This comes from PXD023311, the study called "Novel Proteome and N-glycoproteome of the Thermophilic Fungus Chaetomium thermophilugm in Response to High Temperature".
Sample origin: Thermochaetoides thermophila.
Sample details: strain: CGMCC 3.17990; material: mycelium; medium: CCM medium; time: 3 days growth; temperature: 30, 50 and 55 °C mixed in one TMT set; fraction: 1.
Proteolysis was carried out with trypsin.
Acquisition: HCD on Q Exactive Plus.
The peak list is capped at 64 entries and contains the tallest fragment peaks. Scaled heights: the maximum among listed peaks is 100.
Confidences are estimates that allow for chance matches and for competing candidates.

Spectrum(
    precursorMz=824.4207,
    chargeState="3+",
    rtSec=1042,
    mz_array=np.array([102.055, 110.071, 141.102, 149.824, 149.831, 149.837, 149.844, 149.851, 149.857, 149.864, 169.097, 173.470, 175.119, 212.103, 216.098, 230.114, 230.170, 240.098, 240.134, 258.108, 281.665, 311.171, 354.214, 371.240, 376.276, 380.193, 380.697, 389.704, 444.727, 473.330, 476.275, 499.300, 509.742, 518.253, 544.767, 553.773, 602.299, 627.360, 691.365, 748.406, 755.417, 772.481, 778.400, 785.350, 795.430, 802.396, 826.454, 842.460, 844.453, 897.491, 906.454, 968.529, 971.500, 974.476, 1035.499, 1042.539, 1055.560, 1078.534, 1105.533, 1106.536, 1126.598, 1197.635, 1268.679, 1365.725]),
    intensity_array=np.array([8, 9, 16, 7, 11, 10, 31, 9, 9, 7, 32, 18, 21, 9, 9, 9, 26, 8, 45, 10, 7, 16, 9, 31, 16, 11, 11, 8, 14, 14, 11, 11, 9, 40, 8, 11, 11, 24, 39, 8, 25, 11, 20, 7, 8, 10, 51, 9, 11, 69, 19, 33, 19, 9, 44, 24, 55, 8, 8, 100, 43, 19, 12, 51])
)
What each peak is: b8 = 1106.536, y8 = 897.491, y10 = 1055.560, y7 = 826.454, y14 = 1365.725, internal-APA = 240.134, b7 = 1035.499, y11 = 1126.598, b4 = 691.365, y9 = 968.529, internal-AP = 169.097, y3 = 371.240, whole tag = 230.170, y6 = 755.417, b8-CH4SO = 1042.539, y5 = 627.360, y1 = 175.119, b5 = 778.400, b6 = 906.454, b7-CH4SO = 971.500, y12 = 1197.635, internal-AP-CO = 141.102, internal-APAA = 311.171, y13 = 1268.679, y4 = 499.300, b2 = 476.275, internal-QE = 258.108, y3-NH3 = 354.214, internal-SQ = 216.098, internal-AAS-H2O = 212.103, b6-CH4SO = 842.460, internal-AAS = 230.114, internal-QE-H2O = 240.098, immonium E = 102.055
Plausible peptides:
1. (tmt)-VM(ox)SQSQEAPAAASAAAQQQPVR 99%
Molecular formula: C99[13C]4H172N31[15N]O36S; Precursor mass error: -1.4 ppm; Backbone bonds with an ion: 18 of 21; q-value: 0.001; Source protein: Uncharacterized protein (CTHT_0029570, G0S8E2); Taxon: Chaetomium thermophilum; Measured neutral mass: 2470.240 Da; Order not fixed by the main ion series: V1-M2, S3-Q4, P20-V21